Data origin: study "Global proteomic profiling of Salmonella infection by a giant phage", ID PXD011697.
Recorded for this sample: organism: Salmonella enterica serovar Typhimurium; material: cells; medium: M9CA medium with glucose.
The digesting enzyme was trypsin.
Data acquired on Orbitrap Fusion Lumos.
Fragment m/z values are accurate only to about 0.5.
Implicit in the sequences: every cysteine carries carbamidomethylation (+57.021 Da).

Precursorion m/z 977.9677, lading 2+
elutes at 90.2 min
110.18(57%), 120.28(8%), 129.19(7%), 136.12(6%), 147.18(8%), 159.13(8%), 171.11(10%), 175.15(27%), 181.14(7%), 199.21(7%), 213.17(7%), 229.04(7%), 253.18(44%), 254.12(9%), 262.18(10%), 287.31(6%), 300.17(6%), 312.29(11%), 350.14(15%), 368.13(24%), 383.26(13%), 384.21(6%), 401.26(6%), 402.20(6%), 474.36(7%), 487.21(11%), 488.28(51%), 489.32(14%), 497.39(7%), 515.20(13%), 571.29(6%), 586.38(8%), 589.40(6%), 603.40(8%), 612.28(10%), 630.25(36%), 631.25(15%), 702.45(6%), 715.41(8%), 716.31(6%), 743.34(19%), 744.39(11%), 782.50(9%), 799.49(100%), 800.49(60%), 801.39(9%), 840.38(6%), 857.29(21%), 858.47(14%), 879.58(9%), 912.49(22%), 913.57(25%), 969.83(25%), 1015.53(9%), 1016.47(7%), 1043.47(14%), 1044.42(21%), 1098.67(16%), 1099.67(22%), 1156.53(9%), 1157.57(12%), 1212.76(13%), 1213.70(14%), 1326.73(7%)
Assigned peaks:
imm W 159.13
y1 175.15
b2 253.18
y2-NH3 287.31
b3-H2O 350.14
b3 368.13
a4 487.21
y4 488.28
y4 M+1 489.32
b4-H2O 497.39
b4 515.20
y5-NH3 586.38
y5 603.40
b5-H2O 612.28
b5 630.25
b5 M+1 631.25
y6 702.45
a6 715.41
b6 743.34
b6 M+1 744.39
y7-NH3 782.50
y7 799.49
y7 M+1 800.49
b7-NH3 840.38
b7 857.29
b7 M+1 858.47
y8 912.49
b8 1043.47
y9 1098.67
b9 1156.53
y10 1212.76
Best candidate: HDDFDLNWIPVDAIER (confidence 0.99)
Modified residues: none
Mass error: -0.6 ppm
Explained intensity: 62%
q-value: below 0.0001
Precursor neutral mass: 1953.921 Da
Order not shown by the fragments: H1-D2, A13-E15